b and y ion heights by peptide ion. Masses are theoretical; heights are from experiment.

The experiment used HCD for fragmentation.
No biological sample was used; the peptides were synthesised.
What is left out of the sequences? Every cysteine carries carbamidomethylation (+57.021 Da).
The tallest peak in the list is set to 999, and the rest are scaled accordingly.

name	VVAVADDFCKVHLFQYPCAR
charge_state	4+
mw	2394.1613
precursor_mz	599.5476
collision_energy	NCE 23
m/e, Rel. Int., label
175.119, 5, y1
199.144, 183, b2
252.123, 9, y4^2+
270.181, 39, b3
503.239, 60, y4
527.761, 6, y8^2+
652.635, 11, y15^3+
666.303, 27, y5
676.314, 132, y16^3+
709.336, 145, y17^3+
733.015, 999, y18^3+
766.038, 126, y19^3+
789.887, 10, y12^2+
794.361, 20, y6
865.440, 11, b15^2+
941.430, 8, y7
978.448, 29, y15^2+
1013.967, 52, y16^2+

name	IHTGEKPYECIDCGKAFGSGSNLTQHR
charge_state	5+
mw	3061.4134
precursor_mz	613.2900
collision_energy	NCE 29
m/e, Rel. Int., label
175.119, 190, y1
220.622, 29, y3^2+
251.150, 802, b2
271.146, 136, y4^2+
312.178, 175, y2
327.688, 102, y5^2+
352.198, 98, b3
384.709, 67, y6^2+
428.225, 27, y7^2+
440.236, 424, y3
456.736, 51, y8^2+
468.244, 42, y13^3+
487.252, 35, y14^3+
500.252, 54, y9^2+
528.261, 37, b9^2+
528.763, 160, y10^2+
538.262, 76, b5
540.595, 157, y15^3+
541.284, 999, y4
578.937, 35, y16^3+
602.297, 263, y11^2+
608.277, 145, b10^2+
620.619, 47, b16^3+
637.815, 165, y12^2+
654.368, 210, y5
664.819, 31, b11^2+
669.976, 38, y18^3+
701.863, 32, y13^2+
722.332, 92, b12^2+
730.374, 56, y14^2+
736.666, 29, b20^3+
765.677, 42, b21^3+
768.411, 66, y6
799.695, 124, y21^3+
802.348, 48, b13^2+
803.691, 40, b22^3+
810.389, 53, y15^2+
842.393, 54, y22^3+
867.902, 58, y16^2+
1004.460, 42, y18^2+

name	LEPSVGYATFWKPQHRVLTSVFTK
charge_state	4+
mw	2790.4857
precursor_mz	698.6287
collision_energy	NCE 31
m/e, Rel. Int., label
147.113, 152, y1
243.134, 503, b2
248.160, 142, y2
395.229, 60, y3
471.605, 25, y12^3+
576.330, 35, y14^3+
625.353, 32, y15^3+
633.328, 29, b16^3+
659.035, 60, y16^3+
682.714, 48, y17^3+
690.353, 183, b12^2+
706.904, 376, y12^2+
737.069, 45, y18^3+
756.076, 439, y19^3+
770.952, 109, y13^2+
789.099, 347, y20^3+
818.109, 461, y21^3+
850.460, 999, y22^3+
863.991, 163, y14^2+
882.467, 58, b23^3+
937.525, 108, y15^2+
988.049, 102, y16^2+
1023.568, 124, y17^2+
1105.099, 60, y18^2+
1133.610, 114, y19^2+
1183.144, 59, y20^2+

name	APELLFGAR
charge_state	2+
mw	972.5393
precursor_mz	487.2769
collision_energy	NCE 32
m/e, Rel. Int., label
169.097, 330, b2
175.119, 105, y1
225.627, 5, y4^2+
246.156, 21, y2
282.169, 13, y5^2+
298.140, 340, b3
303.178, 259, y3
338.711, 2, y6^2+
411.224, 125, b4
450.246, 794, y4
451.758, 999, y8^2+
524.308, 32, b5
563.330, 829, y5
671.376, 6, b6
676.414, 855, y6
728.398, 3, b7
805.457, 815, y7
902.509, 93, y8

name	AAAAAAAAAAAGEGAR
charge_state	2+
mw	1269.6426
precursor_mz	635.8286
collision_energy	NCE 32
m/e, Rel. Int., label
143.081, 198, b2
175.119, 304, y1
214.119, 754, b3
246.156, 50, y2
285.156, 861, b4
303.178, 195, y3
356.193, 822, b5
427.230, 720, b6
489.242, 328, y5
498.267, 491, b7
560.279, 412, y6
569.304, 314, b8
631.316, 493, y7
640.341, 180, b9
702.353, 782, y8
711.378, 147, b10
773.390, 999, y9
844.427, 964, y10
915.464, 839, y11
986.501, 552, y12
1057.538, 127, y13

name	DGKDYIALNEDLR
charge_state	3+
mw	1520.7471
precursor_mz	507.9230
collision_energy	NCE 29
m/e, Rel. Int., label
175.119, 136, y1
266.640, 6, y4^2+
288.203, 804, y2
290.124, 8, b5^2+
301.151, 66, b3
323.661, 135, y5^2+
346.666, 64, b6^2+
380.203, 150, y6^2+
382.185, 116, b7^2+
403.230, 263, y3
415.722, 25, y7^2+
416.178, 117, b4
438.727, 12, b8^2+
495.748, 5, b9^2+
532.273, 318, y4
560.269, 13, b10^2+
579.241, 403, b5
646.315, 999, y5
674.325, 29, b12^2+
692.325, 331, b6
759.400, 285, y6
763.362, 560, b7
830.437, 162, y7
876.446, 54, b8
990.489, 7, b9

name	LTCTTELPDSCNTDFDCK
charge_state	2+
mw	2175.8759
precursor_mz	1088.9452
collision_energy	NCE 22
m/e, Rel. Int., label
307.143, 79, y2
422.170, 57, y3
569.239, 66, y4
684.266, 40, y5
706.308, 197, b6
819.392, 329, b7
981.879, 95, y16^2+
1031.471, 38, b9
1032.403, 42, y17^2+
1146.419, 66, y9
1358.499, 999, y11
1471.583, 190, y12
1600.625, 84, y13
1701.673, 49, y14

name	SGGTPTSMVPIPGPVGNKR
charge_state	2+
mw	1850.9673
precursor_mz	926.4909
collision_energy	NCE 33
m/e, Rel. Int., label
175.119, 46, y1
303.130, 26, b4
719.303, 28, b8
775.430, 38, y15^2+
818.371, 36, b9
824.474, 356, y8
937.558, 26, y9
1034.611, 999, y10
1133.679, 178, y11
1264.719, 45, y12
1351.751, 39, y13
1549.852, 43, y15

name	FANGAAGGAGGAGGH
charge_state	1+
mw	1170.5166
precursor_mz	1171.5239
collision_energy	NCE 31
m/e, Rel. Int., label
156.077, 276, y1
213.098, 219, y2
270.120, 212, y3
398.178, 199, y5
455.200, 779, y6
526.237, 397, y7
583.258, 299, y8
640.280, 999, y9
711.317, 505, y10
953.418, 224, y13
1016.454, 207, b14